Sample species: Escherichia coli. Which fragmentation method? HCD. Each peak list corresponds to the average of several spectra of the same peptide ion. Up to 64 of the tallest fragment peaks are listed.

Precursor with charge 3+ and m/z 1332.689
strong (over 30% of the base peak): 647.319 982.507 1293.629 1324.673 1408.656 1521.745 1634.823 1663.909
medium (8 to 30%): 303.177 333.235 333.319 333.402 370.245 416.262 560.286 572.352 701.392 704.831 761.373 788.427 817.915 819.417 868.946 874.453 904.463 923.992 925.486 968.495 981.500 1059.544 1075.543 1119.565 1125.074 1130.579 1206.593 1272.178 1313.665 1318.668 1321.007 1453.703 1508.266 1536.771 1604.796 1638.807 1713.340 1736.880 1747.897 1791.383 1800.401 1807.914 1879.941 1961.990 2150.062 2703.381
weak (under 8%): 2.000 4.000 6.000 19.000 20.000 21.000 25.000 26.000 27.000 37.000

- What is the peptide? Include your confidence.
  VGAAVGAGAGNEERVDALVAAGVDVLLIDSSHGHSEGVLQR
Estimated confidence: almost certain, 99%

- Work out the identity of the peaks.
  y2 = 303.177 | y3 = 416.262 | y10++ = 560.286 | y5 = 572.352 | y12++ = 647.319 | y6 = 701.392 | y13++ = 704.831 | y14++ = 761.373 | y7 = 788.427 | y15++ = 817.915 | b18++ = 819.417 | b19++ = 868.946 | y16++ = 874.453 | b20++ = 904.463 | y17++ = 923.992 | y8 = 925.486 | b22++ = 968.495 | y18++ = 981.500 | y9 = 982.507 | y20++ = 1059.544 | b24++ = 1075.543 | y10 = 1119.565 | b25++ = 1125.074 | y22++ = 1130.579 | y11 = 1206.593 | y25++ = 1272.178 | y12 = 1293.629 | y13 = 1408.656 | b16 = 1453.703 | y14 = 1521.745 | b34++ = 1604.796 | y15 = 1634.823 | b19 = 1736.880 | y16 = 1747.897 | y36-NH3++ = 1791.383 | b20 = 1807.914 | y18 = 1961.990 | b24 = 2150.062